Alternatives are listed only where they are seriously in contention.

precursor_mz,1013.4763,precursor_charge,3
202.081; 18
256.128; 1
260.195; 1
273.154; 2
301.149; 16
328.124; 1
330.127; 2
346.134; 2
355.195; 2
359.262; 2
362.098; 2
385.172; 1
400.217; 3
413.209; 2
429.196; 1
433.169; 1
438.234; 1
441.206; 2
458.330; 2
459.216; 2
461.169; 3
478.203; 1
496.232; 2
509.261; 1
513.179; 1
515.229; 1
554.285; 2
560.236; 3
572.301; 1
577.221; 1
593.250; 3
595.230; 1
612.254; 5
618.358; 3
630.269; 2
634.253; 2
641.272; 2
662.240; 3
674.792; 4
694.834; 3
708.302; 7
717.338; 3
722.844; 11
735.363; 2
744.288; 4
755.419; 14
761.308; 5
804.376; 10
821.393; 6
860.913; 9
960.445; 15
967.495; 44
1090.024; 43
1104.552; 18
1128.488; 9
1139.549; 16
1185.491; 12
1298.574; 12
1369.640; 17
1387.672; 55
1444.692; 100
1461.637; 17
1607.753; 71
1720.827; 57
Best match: SNVVDDMVGSNSILYGPGEHPDHC[Carbamidomethyl]VVIK
Certainty: 0.99
Modified residues: carbamidomethylation on C24; Molecular formula: C130H204N36O44S2; Monoisotopic mass: 3037.4274 Da; Share of listed intensity explained: 81%; Bond coverage: 17 of 27; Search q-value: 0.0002; From protein: inositol-3-phosphate synthase (PPAR00522_LOCUS19933, A0A7S0VHK9); Position in protein: 357-384; Precursor neutral mass: 3037.407 Da; Order not fixed by the main ion series: S1-N2, G9-I13, P17-E19, P21-D22, I27-K28
Ion assignments: b2 (202.081); y2 (260.195); a3 (273.154); b3 (301.149); internal-VDD (330.127); internal-GSNS (346.134); y3 (359.262); internal-DDM (362.098); b4 (400.217); internal-VVDD (429.196); y4 (458.330); internal-VDDM (461.169); internal-HC[Carbamidomethyl]VV (496.232); b6-H2O (612.254); y5 (618.358); b6 (630.269); y13^2 (722.844); b7-NH3 (744.288); y6 (755.419); b7 (761.308); y14^2 (804.376); y15^2 (860.913); y8 (967.495); y20^2 (1090.024); y9 (1104.552); y21^2 (1139.549); y25^2 (1369.640); y12 (1387.672); y13 (1444.692); y14 (1607.753); y15 (1720.827)

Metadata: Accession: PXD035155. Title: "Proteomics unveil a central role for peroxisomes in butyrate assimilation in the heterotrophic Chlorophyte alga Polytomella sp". The sample under study is from Polytomella sp. SAG 198.80. Experimental condition: strain: SAG 198.80; material: cells; medium: HAP medium with acetate (1 gC/L); time: exponential growth phase. Peptides were generated by digestion with trypsin. The data come from Q Exactive HF.